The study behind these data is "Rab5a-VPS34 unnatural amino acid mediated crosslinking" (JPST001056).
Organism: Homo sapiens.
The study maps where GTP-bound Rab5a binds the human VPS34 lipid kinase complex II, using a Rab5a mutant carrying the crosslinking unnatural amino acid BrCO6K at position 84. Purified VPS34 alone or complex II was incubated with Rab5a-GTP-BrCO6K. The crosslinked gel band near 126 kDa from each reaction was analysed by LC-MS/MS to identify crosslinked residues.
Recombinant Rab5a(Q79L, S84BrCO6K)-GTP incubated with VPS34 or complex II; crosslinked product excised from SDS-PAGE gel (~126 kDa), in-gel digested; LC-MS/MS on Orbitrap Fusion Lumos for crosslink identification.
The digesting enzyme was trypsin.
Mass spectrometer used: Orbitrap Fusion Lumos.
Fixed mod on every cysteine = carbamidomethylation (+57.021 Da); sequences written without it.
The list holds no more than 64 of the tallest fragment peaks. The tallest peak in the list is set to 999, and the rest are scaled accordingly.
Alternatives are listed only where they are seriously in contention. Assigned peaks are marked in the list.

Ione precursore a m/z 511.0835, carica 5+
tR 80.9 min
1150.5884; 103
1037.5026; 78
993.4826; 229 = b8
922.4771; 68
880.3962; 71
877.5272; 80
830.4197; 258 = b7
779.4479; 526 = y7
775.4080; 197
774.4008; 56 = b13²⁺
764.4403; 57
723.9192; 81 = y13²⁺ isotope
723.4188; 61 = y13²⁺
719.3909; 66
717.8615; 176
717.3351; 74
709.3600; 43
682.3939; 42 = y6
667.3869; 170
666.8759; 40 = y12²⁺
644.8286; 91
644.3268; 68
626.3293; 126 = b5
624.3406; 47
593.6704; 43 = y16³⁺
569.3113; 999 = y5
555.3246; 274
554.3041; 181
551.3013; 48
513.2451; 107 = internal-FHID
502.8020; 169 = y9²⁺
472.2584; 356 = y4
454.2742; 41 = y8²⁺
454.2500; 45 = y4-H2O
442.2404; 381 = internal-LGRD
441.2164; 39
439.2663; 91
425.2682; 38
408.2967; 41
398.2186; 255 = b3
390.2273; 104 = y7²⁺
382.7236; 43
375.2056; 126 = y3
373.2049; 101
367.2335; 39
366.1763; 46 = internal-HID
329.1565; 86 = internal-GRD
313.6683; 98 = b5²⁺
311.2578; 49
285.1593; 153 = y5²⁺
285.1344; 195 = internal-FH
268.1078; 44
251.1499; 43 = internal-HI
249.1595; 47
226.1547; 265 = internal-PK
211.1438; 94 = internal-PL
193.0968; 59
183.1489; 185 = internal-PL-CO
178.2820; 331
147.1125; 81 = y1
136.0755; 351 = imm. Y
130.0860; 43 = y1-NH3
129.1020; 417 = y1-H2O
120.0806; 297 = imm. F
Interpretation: LFHIDFGYILGRDPKPLPPPMK (confidence 0.99)
Source protein: Phosphatidylinositol 3-kinase catalytic subunit type 3 (PIK3C3, Q8NEB9)
Location: 757-778
Neutral mass: 2550.381 Da